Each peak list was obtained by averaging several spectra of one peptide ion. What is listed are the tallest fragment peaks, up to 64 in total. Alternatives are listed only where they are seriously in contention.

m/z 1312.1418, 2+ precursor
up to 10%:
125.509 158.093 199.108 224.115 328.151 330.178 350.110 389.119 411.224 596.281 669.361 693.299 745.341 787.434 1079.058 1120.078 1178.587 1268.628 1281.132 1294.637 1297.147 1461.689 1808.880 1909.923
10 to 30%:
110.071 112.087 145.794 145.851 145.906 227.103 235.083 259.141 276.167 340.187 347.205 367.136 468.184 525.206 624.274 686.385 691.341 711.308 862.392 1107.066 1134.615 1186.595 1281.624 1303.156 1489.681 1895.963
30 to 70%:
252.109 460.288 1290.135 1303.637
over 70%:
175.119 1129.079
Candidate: NHDTGVSPVFAGGVEYAITPEIATR + a sodium ion in place of a proton (+21.982 Da) (site open) (confidence 99%)
Source protein: Outer membrane protein A (ompA, P0A910)
Ion assignments:
1129.079: y(22) 2+
175.119: y(1)
1303.637: p-NH3 2+
460.288: y(4)
252.109: b(2)
686.385: y(6)
367.136: b(3)
227.103: PE internal
235.083: b(2)-NH3
1134.615: y(10)
624.274: b(6)
525.206: b(5)
347.205: y(3)
1186.595: y(23) 2+
340.187: PEI internal
276.167: y(2)
1489.681: b(15)
711.308: b(7)
110.071: imm H
112.087: imm R-NH3
862.392: b(17) 2+
468.184: b(4)
259.141: y(2)-NH3
1895.963: y(18)-NH3
158.093: y(1)-NH3
669.361: y(6)-NH3
596.281: a(6)
350.110: b(3)-NH3
224.115: a(2)
787.434: y(7)
693.299: b(7)-H2O
199.108: TP internal
745.341: b(15) 2+
1461.689: a(15)
328.151: TPE internal
330.178: y(3)-NH3
1120.078: y(22)-H2O 2+
411.224: PEIA internal

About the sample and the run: The sample was taken from Escherichia coli. Fragmentation method: HCD.